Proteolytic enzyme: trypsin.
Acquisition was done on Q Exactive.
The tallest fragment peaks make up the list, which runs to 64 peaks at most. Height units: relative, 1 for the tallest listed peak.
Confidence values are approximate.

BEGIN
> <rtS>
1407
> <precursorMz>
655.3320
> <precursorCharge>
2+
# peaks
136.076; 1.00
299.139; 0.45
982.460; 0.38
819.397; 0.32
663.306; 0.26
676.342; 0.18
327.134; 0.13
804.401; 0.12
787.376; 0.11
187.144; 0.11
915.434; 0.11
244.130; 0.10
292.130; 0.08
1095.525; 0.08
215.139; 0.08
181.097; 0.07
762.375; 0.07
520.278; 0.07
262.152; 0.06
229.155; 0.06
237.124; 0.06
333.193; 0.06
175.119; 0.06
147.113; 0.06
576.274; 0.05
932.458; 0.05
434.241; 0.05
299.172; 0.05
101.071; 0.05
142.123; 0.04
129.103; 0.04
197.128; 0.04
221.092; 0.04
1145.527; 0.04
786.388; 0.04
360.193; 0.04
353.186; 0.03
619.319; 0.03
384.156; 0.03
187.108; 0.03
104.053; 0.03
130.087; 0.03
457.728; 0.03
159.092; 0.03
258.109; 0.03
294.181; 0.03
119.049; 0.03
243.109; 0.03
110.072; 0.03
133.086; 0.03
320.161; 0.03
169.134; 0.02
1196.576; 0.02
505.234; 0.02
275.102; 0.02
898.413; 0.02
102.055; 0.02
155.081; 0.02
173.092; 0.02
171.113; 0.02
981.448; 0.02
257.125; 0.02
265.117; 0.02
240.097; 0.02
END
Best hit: LTYQQGGQTWK [0.99]
PTMs: none
Calculated monoisotopic mass: 1308.6463 Da
Explained intensity: 48%
Cleavages seen: 9 of 10
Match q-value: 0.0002
Fragment annotation: imm Q = 101.071; y1-H2O = 129.103; y1-NH3 = 130.087; imm Y = 136.076; y1 = 147.113; imm W = 159.092; a2 = 187.144; b2-H2O = 197.128; b2 = 215.139; internal-TY-CO = 237.124; internal-QGG = 243.109; internal-QQ = 257.125; internal-TY = 265.117; internal-YQ = 292.130; y2 = 333.193; b3-H2O = 360.193; y3 = 434.241; y8-H2O²⁺ = 457.728; y5 = 619.319; y6 = 676.342; y7-H2O = 786.388; y7-NH3 = 787.376; y7 = 804.401; y8-NH3 = 915.434; y8 = 932.458; y9 = 1095.525; y10 = 1196.576
Probable co-eluting peptide: YYYGVSANESR (2+), giving y1 = 175.119; y2 = 262.152; b2 = 327.134; y4 = 505.234; y5 = 576.274; y6 = 663.306; y7 = 762.375; y8 = 819.397; y9 = 982.460; y10 = 1145.527